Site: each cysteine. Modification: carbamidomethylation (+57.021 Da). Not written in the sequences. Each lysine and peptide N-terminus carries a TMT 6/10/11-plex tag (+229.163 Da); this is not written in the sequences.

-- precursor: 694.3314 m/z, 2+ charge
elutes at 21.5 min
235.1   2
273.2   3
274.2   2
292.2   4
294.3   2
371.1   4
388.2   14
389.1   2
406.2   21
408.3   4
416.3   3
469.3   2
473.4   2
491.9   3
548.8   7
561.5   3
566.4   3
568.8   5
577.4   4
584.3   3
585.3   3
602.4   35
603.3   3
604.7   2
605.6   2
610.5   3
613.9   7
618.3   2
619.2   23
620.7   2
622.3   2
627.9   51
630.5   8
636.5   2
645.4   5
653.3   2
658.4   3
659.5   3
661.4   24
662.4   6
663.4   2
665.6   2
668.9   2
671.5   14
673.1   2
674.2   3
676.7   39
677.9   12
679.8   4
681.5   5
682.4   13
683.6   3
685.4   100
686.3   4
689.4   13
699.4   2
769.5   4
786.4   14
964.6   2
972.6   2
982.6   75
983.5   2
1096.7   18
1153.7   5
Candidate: GEGESPPVNGTD (99%)
Elemental formula: C54[13C]4H91N14[15N]O24; Calculated mass: 1386.6466 Da; Share of listed intensity explained: 59%; Cleavages seen: 5 of 11; Neutral mass: 1386.648 Da; Peptide ends: one end was not made by the enzyme; Order not fixed by the main ion series: G1-E2, G3-S5, P6-V8, T11-D12
Peaks accounted for: y(2) = 235.1, y(3) = 292.2, y(4)-18 or a(2) = 388.2, y(4) = 406.2, b(2) = 416.3, b(4) or y(6) = 602.4, a(5) = 661.4, b(5)-18 = 671.5, y(7)-18 = 681.5, y(7)-17 = 682.4, prec-18^2 = 685.4, b(5) = 689.4, y(8) or b(6) = 786.4, b(8)-18 = 964.6, y(10) = 972.6, b(8) = 982.6, b(8) iso1 = 983.5, b(9) = 1096.7, b(10) = 1153.7

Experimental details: Species of origin: Homo sapiens. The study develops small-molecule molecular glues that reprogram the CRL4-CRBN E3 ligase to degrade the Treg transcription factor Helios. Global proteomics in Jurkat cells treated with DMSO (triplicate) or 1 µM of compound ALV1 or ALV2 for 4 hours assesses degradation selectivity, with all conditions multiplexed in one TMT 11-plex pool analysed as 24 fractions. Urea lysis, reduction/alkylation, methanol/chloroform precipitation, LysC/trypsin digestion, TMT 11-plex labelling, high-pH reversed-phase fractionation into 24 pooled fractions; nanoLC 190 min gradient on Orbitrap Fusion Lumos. Sample details: run type: fraction series; strain: Jurkat; material: cells; health: T-cell acute lymphoblastic leukemia cell line; time: 4 hours; tmt channels: vehicle (DMSO) x3, ALV1 1 µM, ALV2 1 µM; fraction: 21. The proteins underwent trypsin digestion. Instrument = Orbitrap Fusion Lumos; fragmentation = CID. Fragment m/z values are accurate only to about 0.5.